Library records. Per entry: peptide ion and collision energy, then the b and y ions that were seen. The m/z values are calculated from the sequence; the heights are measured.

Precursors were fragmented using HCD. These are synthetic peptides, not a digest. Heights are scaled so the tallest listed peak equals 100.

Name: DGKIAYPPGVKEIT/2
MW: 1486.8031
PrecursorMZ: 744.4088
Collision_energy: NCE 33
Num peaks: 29
120.066 3 y1
173.056 1 b2
233.150 3 y2
301.151 18 b3
362.192 1 y3
373.198 1 b7^2
414.235 30 b4
420.745 1 y8^2
450.235 1 b9^2
485.272 23 b5
490.287 10 y4
589.356 1 y5
628.338 15 b12^2
646.377 2 y6
648.335 32 b6
658.385 1 y12^2
684.880 5 b13^2
686.895 1 y13^2
743.430 13 y7
745.388 4 b7
840.483 100 y8
842.441 5 b8
899.462 3 b9
998.531 7 b10
1003.546 9 y9
1074.583 8 y10
1126.625 1 b11
1187.667 4 y11
1255.668 1 b12

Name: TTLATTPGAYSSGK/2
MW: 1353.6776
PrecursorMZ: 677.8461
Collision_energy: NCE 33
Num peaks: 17
147.113 3 y1
203.103 22 b2
204.134 4 y2
291.166 5 y3
316.187 13 b3
378.198 11 y4
383.690 8 y8^2
387.224 6 b4
488.271 2 b5
541.262 10 y5
612.299 4 y6
669.320 10 y7
766.373 100 y8
867.421 25 y9
968.468 31 y10
1039.505 27 y11
1152.589 10 y12

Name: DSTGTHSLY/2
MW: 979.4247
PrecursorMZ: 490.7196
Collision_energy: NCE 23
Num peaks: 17
182.081 100 y1
203.066 27 b2
295.165 3 y2
304.114 2 b3
343.641 1 b7^2
361.135 1 b4
389.690 36 y7^2
400.183 4 b8^2
433.206 6 y8^2
519.256 4 y4
599.242 3 b6
620.304 7 y5
677.325 43 y6
686.274 8 b7
778.373 57 y7
799.358 57 b8
865.405 1 y8

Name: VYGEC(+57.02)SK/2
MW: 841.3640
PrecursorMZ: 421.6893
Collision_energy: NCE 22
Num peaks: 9
147.113 2 y1
234.145 1 y2
263.139 16 b2
320.160 1 b3
372.155 8 y6^2
394.175 4 y3
523.218 2 y4
580.240 100 y5
743.303 40 y6

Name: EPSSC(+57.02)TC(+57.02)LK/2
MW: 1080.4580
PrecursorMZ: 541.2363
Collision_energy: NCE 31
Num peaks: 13
147.113 52 y1
227.103 2 b2
260.197 27 y2
341.157 10 y5^2
384.673 7 y6^2
420.228 39 y3
428.189 9 y7^2
476.715 27 y8^2
521.275 60 y4
681.306 83 y5
768.338 54 y6
855.370 100 y7
952.423 3 y8

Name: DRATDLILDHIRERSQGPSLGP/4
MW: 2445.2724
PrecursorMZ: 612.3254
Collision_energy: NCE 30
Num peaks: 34
116.071 57 y1
173.092 65 y2
272.135 1 b2
286.176 1 y3
336.669 1 b6^2
393.211 1 b7^2
444.220 1 b4
478.592 1 y13^3
559.247 9 b5
568.976 1 b14^3
575.796 1 b10^2
592.323 1 y16^3
597.987 1 b15^3
632.338 1 b11^2
640.673 1 b16^3
648.855 1 y12^2
659.680 2 b17^3
672.331 9 b6
692.031 1 b18^3
702.043 1 y19^3
710.389 1 b12^2
717.384 4 y13^2
721.042 38 b19^3
758.737 75 b20^3
774.898 6 y14^2
774.910 6 b13^2
777.744 100 b21^3
777.756 100 y21^3
785.415 3 b7
831.440 9 y15^2
887.982 2 y16^2
898.474 1 y9
898.499 1 b8
1013.526 4 b9

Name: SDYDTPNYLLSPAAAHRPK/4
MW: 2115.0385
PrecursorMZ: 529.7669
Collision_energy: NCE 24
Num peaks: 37
203.066 10 b2
244.166 2 y2
269.166 1 y4^2
283.168 1 y8^3
312.179 1 y9^3
340.204 1 y6^2
349.873 1 y10^3
366.130 2 b3
375.722 1 y7^2
387.568 2 y11^3
400.267 1 y3
424.248 35 y8^2
441.923 2 y12^3
467.764 43 y9^2
481.157 3 b4
512.288 14 y14^3
524.307 100 y10^2
537.326 2 y4
545.970 4 y15^3
580.849 40 y11^2
582.204 14 b5
608.363 3 y5
638.667 1 y17^3
662.380 19 y12^2
679.257 2 b6
679.400 2 y6
719.402 5 y13^2
750.437 2 y7
767.928 8 y14^2
793.300 12 b7
818.452 2 y15^2
847.490 4 y8
875.965 1 y16^2
934.522 2 y9
956.363 11 b8
1047.606 1 y10
1069.447 2 b9

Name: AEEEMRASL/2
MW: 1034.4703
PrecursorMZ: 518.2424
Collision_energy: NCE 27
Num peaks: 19
132.102 10 y1
201.087 62 b2
219.134 10 y2
290.171 2 y3
330.130 9 b3
353.681 1 y6^2
373.661 1 b6^2
418.203 3 y7^2
446.272 12 y4
452.695 4 b8^2
459.172 4 b4
482.724 3 y8^2
577.313 26 y5
590.213 1 b5
706.355 36 y6
746.314 5 b6
835.398 100 y7
904.383 9 b8
964.440 4 y8

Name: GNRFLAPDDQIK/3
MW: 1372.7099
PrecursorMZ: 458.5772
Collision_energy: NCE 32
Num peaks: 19
147.113 24 y1
164.590 1 b3^2
172.072 2 b2
238.124 1 b4^2
260.197 13 y2
294.666 2 b5^2
328.173 39 b3
330.185 1 b6^2
358.185 97 y6^2
388.255 12 y3
393.703 2 y7^2
475.241 37 b4
503.282 36 y4
588.325 52 b5
601.830 1 y10^2
618.309 58 y5
659.362 53 b6
715.362 100 y6
786.399 9 y7

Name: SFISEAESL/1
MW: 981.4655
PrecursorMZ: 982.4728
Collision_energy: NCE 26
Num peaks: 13
132.102 1 y1
219.134 13 y2
235.108 45 b2
348.192 56 b3
419.214 15 y4
435.224 27 b4
548.256 24 y5
564.266 40 b5
635.288 100 y6
635.304 100 b6
748.372 13 y7
764.346 69 b7
851.378 38 b8

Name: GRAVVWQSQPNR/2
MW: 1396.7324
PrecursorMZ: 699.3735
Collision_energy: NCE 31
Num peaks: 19
175.119 98 y1
214.130 43 b2
285.167 17 b3
384.235 29 b4
386.215 44 y3
483.304 30 b5
514.273 17 y4
601.305 50 y5
669.383 34 b6
670.863 10 y11^2
729.364 50 y6
797.442 37 b7
884.474 27 b8
915.443 100 y7
1012.532 91 b9
1014.512 71 y8
1113.580 27 y9
1184.617 95 y10
1223.628 52 b11